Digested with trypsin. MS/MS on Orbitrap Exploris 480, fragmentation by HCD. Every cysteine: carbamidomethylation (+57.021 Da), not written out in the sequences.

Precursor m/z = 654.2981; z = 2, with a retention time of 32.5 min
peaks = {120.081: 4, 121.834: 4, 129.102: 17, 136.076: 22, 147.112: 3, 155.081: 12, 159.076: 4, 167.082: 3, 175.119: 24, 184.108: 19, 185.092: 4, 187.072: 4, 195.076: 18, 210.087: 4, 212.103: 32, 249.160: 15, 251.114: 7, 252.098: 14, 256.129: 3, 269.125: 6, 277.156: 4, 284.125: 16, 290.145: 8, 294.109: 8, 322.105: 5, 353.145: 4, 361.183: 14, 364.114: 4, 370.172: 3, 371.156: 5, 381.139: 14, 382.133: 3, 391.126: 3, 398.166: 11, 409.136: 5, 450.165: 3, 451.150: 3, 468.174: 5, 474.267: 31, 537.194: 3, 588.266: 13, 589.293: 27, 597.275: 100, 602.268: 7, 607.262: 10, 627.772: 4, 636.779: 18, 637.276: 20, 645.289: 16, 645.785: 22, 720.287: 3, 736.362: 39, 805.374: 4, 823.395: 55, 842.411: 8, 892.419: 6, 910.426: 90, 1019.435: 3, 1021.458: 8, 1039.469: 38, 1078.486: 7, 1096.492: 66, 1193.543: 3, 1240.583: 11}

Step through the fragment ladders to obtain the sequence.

In neutral form, the 2+ precursor at m/z 654.2981 has a mass of 1306.582 Da.

We read the y series from the C-terminus, starting from water plus a proton (19.018):
y1 175.119: +156.101 = R
y2 290.145: +115.026 = D
y3 361.183: +71.038 = A
y4 474.267: +113.084 = L/I
y5 589.293: +115.026 = D
y6 736.362: +147.069 = F
y7 823.395: +87.033 = S
y8 910.426: +87.031 = S
y9 1039.469: +129.043 = E
y10 1096.492: +57.023 = G
y11 1193.543: +97.051 = P
From the last y ion to the intact peptide (MH+): 114.05 = N

Start at 1.007 (a proton) and follow the b series from the N-terminus:
b2 212.103: +211.096 = a gap consistent with N + P
b3 269.125: +57.022 = G
b4 398.166: +129.041 = E

The peptide comes out as NPGESSFDLADR, calculated mass 1306.579 Da. The mass differences alone cannot distinguish L from I.

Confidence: secure
Annotated peaks:
mz,ion
120.081,F immonium
155.081,internal PG
159.076,internal GE-CO
175.119,y1+
184.108,a2+
187.072,internal GE
195.076,b2-NH3+
212.103,b2+
251.114,b3-H2O+
252.098,b3-NH3+
269.125,b3+
284.125,internal PGE
290.145,y2+
361.183,y3+
370.172,a4+
371.156,internal PGES
381.139,b4-NH3+
398.166,b4+
468.174,b5-NH3+
474.267,y4+
588.266,y11-H2O++
589.293,y5+
597.275,y11++
645.289,p-H2O++
645.785,p-NH3++
736.362,y6+
823.395,y7+
892.419,y8-H2O+
910.426,y8+
1021.458,y9-H2O+
1039.469,y9+
1078.486,y10-H2O+
1096.492,y10+
1193.543,y11+